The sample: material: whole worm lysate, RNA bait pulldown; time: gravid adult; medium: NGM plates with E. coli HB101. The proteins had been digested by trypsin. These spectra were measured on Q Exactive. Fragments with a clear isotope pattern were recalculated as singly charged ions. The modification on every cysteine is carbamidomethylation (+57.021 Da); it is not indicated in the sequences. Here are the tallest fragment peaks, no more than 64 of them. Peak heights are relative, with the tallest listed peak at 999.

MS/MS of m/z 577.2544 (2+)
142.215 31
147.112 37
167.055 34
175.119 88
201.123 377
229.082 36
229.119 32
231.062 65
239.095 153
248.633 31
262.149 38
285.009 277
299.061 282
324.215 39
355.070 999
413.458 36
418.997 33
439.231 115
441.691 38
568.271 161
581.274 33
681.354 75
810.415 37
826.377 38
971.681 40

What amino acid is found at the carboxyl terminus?
Arginine [R].

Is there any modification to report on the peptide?
Yes - acetylation on the N-terminus.

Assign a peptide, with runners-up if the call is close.
(+42.01)-ADDELETYR
Confidence: 0.99

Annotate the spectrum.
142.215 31 ?
147.112 37 ?
167.055 34 ?
175.119 88 y1
201.123 377 ?
229.082 36 b2
229.119 32 ?
231.062 65 ?
239.095 153 ?
248.633 31 ?
262.149 38 ?
285.009 277 ?
299.061 282 ?
324.215 39 ?
355.070 999 ?
413.458 36 ?
418.997 33 ?
439.231 115 y3
441.691 38 ?
568.271 161 y4
581.274 33 ?
681.354 75 y5
810.415 37 y6
826.377 38 ?
971.681 40 ?

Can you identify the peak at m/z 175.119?
The peak at m/z 175.119 is y1: the last residue (R), charge 1+.